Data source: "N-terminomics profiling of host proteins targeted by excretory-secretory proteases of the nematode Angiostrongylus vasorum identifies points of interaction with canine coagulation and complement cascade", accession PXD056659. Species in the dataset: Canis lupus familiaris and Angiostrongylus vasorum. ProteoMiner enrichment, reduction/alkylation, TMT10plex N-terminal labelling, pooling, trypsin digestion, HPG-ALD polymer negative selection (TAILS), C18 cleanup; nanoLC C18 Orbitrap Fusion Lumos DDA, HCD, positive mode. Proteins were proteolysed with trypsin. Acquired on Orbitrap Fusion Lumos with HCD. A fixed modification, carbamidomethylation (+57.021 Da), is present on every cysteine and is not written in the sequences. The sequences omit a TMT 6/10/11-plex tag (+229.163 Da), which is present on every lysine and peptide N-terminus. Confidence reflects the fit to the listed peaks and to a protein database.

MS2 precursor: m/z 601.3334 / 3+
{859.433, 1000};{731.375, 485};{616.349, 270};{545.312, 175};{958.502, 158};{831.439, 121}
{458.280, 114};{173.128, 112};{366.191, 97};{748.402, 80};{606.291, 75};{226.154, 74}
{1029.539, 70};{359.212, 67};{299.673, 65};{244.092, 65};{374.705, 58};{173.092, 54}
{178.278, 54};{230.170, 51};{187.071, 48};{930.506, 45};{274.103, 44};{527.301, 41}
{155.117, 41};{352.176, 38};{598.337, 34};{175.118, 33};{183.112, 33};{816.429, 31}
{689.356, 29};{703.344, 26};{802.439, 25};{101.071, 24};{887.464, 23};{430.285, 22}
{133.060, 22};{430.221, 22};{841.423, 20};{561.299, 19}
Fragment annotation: y1+ 175.12; y5+ 561.30; y6+ 689.36; y7+ 802.44; b4+ 606.29; b5+ 703.34; b6+ 816.43; b7+ 887.46; immonium Q 101.07; cleaved tag 230.17
Possible sequences: {"SSSDPLALLQADTVR": 0.90}
Formula: C74[13C]4H133N20[15N]O27
Bonds covered: 8 of 14
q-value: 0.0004
Termini: one end was not made by the enzyme